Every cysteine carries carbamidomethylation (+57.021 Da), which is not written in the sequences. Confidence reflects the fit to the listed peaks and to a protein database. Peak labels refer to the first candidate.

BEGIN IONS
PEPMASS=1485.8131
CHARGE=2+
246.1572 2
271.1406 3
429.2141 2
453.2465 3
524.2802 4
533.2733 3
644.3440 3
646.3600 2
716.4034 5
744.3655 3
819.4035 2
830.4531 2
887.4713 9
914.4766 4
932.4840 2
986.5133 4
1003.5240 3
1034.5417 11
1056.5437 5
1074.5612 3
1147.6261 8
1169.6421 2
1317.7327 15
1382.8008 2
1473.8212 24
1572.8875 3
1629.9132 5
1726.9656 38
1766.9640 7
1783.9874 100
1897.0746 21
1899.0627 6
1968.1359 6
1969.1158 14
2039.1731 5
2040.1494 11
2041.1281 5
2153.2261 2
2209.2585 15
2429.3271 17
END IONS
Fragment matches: y2 +AR (246.16) | y7 (716.40) | y8 +N (830.45) | y9 +G (887.47) | y10 +F (1034.54) | y11 +I (1147.63) | y13 +GI (1317.73) | y15 +GV (1473.82) | y16 +V (1572.89) | y17 +G (1629.91) | y18 +P (1726.97) | y19 +G (1783.99) | y20 +I (1897.07) | y24 (2209.26) | y26 +GY (2429.33) | b3 +GNV (271.14) | b5 +AS (429.21) | b9 (819.40) | b10 +L (932.48) | b11 +A (1003.52) | b12 +A (1074.56) | y19-NH3 (1766.96) | b6-H2O (524.28) | b8-H2O (744.37) | b10-H2O (914.48) | b12-H2O (1056.54) | b13-H2O (1169.64)
Leading candidate: GNVASIGYGLAAIGPGVGVGIIFGNGTQALAR, 0.99
Modifications: none; Calculated monoisotopic mass: 2969.6087 Da; Matched intensity: 82%; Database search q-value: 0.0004; Protein: ATP synthase subunit c (atpE, A0ABY3Z047); Observed mass: 2969.612 Da; Order taken from the database: G1-V3, A4-S5, G7-Y8, G18-V19, G20-I21, G26-L30, A31-R32

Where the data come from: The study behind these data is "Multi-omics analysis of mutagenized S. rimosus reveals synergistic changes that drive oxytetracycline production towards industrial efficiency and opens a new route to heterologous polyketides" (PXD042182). The sample was taken from Streptomyces rimosus subsp. rimosus. Sample conditions: material: cells. Peptides were produced with trypsin as the protease. Instrument | Q Exactive HF. Note that fragments of known charge are reported as if singly charged.